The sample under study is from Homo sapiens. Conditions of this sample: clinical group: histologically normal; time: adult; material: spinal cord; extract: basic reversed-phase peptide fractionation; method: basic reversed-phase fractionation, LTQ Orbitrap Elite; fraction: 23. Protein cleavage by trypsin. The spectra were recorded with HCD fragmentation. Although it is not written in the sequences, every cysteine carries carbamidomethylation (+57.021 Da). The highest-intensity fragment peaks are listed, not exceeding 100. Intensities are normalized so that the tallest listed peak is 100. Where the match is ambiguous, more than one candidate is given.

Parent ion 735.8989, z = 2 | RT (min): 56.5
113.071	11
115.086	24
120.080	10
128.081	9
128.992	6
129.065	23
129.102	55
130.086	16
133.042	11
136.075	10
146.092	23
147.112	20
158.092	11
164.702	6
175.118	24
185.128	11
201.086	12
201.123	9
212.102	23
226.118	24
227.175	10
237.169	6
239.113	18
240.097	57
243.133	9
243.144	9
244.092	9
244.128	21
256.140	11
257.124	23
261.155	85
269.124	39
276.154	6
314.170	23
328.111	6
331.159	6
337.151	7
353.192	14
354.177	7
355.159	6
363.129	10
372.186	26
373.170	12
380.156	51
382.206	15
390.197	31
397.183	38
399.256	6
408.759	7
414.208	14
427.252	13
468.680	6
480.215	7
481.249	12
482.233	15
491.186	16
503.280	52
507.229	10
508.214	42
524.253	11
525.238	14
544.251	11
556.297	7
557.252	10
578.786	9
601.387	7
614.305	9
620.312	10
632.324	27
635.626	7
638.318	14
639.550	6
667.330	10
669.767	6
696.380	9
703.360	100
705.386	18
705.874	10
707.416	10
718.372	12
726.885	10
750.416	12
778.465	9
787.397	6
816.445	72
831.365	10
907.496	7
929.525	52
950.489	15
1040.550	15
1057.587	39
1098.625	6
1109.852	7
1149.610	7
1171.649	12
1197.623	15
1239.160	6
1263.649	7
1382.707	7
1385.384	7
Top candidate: QQR[+0.9840]QLIAELENK [near certain]
Mods: citrullination on R3
Molecular formula: C62H107N19O22
Theoretical neutral mass: 1469.7838 Da
Mass error: -0.4 ppm
Share of listed intensity explained: 54%
Bond coverage: 10 of 11
Measured neutral mass: 1469.783 Da
Residues whose order the peaks leave open: none
Labelled peaks:
129.102 → y1-18
130.086 → y1-17
147.112 → y1
185.128 → int IA
201.086 → int AE
227.175 → int LI
239.113 → b2-18
240.097 → b2-17
243.133 → int EL
243.144 → y2-18
244.092 → int EN
244.128 → y2-17
257.124 → b2
261.155 → y2
314.170 → int IAE
372.186 → y3-18
373.170 → y3-17
390.197 → y3
397.183 → b3-17
414.208 → b3
427.252 → int LIAE
503.280 → y4
524.253 → b4-18
525.238 → b4-17
632.324 → y5
638.318 → b5-17
703.360 → y6
726.885 → precursor-18^2
750.416 → b6-18
816.445 → y7
929.525 → y8
1040.550 → y9-17
1057.587 → y9